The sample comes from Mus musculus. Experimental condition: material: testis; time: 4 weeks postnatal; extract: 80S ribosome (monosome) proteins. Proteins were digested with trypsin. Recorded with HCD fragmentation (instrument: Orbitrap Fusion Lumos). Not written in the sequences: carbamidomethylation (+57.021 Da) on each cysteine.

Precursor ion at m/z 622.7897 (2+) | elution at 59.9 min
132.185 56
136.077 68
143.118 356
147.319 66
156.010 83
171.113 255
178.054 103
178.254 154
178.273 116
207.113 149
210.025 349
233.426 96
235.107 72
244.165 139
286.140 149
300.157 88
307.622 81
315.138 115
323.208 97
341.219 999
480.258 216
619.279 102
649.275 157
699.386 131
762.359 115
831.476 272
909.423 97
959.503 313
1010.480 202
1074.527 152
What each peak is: {"a2": 207.113, "b2": 235.107, "y5": 649.275, "y6": 762.359, "y7": 909.423, "y8": 1010.480}
Suggested sequence: SFTFLQDACR (probable)
Modified residues: only the fixed ones | Chemical formula: C54H81N15O17S | Backbone bonds with an ion: 4 of 9 | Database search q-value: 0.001 | Protein match: Cullin-9 (Cul9, Q80TT8)
Probably mixed in: GLDPYNMLPPK/2 at m/z 622.82, with b2 171.113, y2 244.165, b3 286.140, y3 341.219, y6 699.386, y8 959.503, y9 1074.527